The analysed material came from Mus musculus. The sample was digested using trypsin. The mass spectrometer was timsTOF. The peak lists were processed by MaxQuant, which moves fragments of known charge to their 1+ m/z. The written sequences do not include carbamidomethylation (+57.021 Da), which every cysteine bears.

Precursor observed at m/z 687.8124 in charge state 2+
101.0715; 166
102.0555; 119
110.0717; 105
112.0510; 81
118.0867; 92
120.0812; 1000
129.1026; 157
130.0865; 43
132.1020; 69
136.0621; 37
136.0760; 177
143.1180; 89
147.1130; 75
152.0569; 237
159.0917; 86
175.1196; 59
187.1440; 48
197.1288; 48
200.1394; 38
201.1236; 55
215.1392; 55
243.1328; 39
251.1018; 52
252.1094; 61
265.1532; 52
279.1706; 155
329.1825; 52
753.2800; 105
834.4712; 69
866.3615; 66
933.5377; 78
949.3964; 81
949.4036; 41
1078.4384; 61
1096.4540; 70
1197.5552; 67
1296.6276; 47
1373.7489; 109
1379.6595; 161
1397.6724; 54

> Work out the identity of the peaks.
101.0715 [Q immonium], 102.0555 [E immonium], 110.0717 [H immonium], 120.0812 [F immonium], 132.1020 [y1], 187.1440 [internal LT-CO], 197.1288 [internal LT-H2O], 215.1392 [internal LT], 252.1094 [b2], 279.1706 [y2], 753.2800 [b6], 866.3615 [b7], 949.4036 [b8-H2O], 1078.4384 [b9-H2O], 1096.4540 [b9]

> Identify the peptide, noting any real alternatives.
NHQEEDLTEFL, 0.99